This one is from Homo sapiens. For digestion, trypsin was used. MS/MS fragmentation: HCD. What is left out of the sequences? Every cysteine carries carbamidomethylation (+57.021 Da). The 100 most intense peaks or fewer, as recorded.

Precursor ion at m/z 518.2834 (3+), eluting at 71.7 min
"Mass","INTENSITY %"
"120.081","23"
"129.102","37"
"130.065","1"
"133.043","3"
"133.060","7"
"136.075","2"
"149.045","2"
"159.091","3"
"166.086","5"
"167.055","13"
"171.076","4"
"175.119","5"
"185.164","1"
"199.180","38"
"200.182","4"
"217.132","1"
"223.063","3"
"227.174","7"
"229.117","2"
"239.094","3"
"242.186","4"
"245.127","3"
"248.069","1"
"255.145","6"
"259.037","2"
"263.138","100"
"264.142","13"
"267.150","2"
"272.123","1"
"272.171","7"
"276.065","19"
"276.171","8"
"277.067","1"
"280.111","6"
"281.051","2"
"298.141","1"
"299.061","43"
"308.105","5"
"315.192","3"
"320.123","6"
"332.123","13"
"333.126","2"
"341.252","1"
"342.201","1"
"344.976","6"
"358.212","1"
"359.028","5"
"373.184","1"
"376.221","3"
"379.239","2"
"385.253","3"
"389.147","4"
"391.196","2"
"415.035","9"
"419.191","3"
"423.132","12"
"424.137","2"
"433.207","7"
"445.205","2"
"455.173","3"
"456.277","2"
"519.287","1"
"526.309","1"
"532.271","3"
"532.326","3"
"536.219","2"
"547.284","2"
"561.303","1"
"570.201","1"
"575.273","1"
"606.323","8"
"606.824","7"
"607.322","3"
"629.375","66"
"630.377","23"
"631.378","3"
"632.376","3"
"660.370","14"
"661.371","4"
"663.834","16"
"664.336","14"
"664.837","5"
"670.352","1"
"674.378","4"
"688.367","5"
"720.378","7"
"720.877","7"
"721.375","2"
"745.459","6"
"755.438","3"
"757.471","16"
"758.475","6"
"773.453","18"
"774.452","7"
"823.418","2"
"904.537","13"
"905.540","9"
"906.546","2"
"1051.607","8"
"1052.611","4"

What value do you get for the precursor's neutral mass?
1551.828 Da, from (m/z − 1.00728) × 3.

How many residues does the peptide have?
12 amino acid residues.

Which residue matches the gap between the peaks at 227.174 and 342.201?
Difference 115.027, in line with aspartate (D) (residue mass 115.027).

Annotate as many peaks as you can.
175.119 → y1+
272.171 → y2+
385.253 → y3+
532.326 → y4+
629.375 → y5+
315.192 → y5++
757.471 → y6+
379.239 → y6++
904.537 → y7+
1051.607 → y8+
526.309 → y8++
606.323 → y9++
663.834 → y10++
720.378 → y11++
227.174 → b2+
342.201 → b3+
255.145 → y2-NH3+
199.180 → a2+
358.212 → int PFL
389.147 → int LDC
423.132 → int DCF
455.173 → int CFF
536.219 → int LDCF
570.201 → int DCFF
120.081 → immonium F
133.043 → immonium C(cam)
200.182 → a2+ iso1
424.137 → int DCF iso1
606.824 → y9++ iso1
607.322 → y9++ iso2
630.377 → y5+ iso1
631.378 → y5+ iso2
632.376 → y5+ iso3
664.336 → y10++ iso1
664.837 → y10++ iso2
720.877 → y11++ iso1
721.375 → y11++ iso2
758.475 → y6+ iso1
905.540 → y7+ iso1
906.546 → y7+ iso2
1052.611 → y8+ iso1

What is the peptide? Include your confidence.
LLDCFFKPFLPR
Est. probability: 99%

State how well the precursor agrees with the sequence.
Compared with the calculated m/z (518.2830), the error amounts to +0.8 ppm.

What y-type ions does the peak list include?
y1, y2, y3, y4, y5, y6, y7, y8, y9, y10 and y11.